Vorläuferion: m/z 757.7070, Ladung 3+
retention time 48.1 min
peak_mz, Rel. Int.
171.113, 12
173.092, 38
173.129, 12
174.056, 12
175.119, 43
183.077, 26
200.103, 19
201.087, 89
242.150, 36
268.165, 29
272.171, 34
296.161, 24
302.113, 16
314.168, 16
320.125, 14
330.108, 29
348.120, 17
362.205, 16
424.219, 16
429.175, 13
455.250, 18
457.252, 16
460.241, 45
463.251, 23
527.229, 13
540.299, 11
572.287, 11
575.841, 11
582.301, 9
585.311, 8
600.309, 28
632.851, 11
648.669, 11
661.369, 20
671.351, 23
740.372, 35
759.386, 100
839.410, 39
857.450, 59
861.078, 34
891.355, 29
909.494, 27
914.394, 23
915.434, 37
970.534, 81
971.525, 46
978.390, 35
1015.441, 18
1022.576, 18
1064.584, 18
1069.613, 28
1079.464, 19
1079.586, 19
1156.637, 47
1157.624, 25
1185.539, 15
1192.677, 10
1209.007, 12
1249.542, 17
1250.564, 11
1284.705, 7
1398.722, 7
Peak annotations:
175.119: y1
183.077: b2-NH3
200.103: b2
272.171: y2
455.250: b8++
457.252: y4
540.299: b10++
572.287: y5
585.311: b5
891.355: y8
909.494: b8
914.394: y9-CH4SO
978.390: y9
1015.441: y10-CH4SO
1022.576: b9
1079.464: y10
1079.586: b10
1192.677: b11
1249.542: y12
Matches: {"AQTQRPNLIGLTSGDM[Oxidation]DANPR": "confident"}
PTMs: oxidation on M16
Monoisotopic mass: 2270.1073 Da
Explained intensity: 25%
Cleavages seen: 12 of 20
Source protein: RNA-binding protein 27 (Rbm27, Q5SFM8)
Location: 511-531
Taxon: Mus musculus
Precursor neutral mass: 2270.099 Da

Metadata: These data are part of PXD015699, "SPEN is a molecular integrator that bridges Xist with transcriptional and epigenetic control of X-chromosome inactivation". Taxonomy: Mus musculus. Sample conditions: material: nuclear extract; extract: GFP-trap immunoprecipitate. The sample was digested using trypsin. MS instrument: Q Exactive HF-X | fragmentation: HCD.